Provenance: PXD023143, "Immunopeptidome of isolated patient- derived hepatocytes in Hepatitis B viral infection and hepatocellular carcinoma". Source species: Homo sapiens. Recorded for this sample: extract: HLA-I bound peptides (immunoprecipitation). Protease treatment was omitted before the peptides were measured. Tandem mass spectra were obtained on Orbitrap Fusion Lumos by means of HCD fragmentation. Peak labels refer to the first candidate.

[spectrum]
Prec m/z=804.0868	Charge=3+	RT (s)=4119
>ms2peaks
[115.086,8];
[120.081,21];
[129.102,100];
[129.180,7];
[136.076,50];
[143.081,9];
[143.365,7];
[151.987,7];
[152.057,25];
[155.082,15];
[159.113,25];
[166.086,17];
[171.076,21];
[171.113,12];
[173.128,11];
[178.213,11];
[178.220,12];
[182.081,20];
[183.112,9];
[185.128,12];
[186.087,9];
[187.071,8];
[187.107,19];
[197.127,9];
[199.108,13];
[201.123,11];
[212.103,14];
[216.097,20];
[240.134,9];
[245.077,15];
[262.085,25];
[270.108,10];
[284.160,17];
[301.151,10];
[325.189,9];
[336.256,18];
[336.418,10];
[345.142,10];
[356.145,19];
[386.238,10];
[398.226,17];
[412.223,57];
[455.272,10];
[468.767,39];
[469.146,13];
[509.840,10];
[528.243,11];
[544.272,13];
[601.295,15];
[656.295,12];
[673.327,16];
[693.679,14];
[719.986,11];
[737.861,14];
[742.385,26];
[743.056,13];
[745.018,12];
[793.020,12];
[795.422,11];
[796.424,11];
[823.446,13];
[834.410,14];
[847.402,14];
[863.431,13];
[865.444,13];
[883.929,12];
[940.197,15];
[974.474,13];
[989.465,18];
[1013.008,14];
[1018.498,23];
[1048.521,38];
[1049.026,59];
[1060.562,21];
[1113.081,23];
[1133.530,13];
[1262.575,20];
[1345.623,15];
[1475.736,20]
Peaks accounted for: 166.086: y1 +F; 601.295: y5; 301.151: y5^2+; 1018.498: y9; 1133.530: y10 +D; 1262.575: y11 +E; 737.861: y13^2+ +VL; 1013.008: y18^2+; 1048.521: y19^2+ +A; 187.107: b2 +SV; 386.238: b4 +KA; 823.446: b8; 412.223: b8^2+; 468.767: b9^2+ +I; 159.113: a2; 120.081: imm(F); 136.076: imm(Y); 1049.026: y19^2+ isotope
First choice: SVKAQTAHIVLEDGTKMKGYSF
Conf.: 0.90
Alternative assignments: n/a
Modifications: none
Calculated monoisotopic mass: 2409.2362 Da
Protein match: Carbamoyl-phosphate synthase [ammonia], mitochondrial (CPS1, P31327)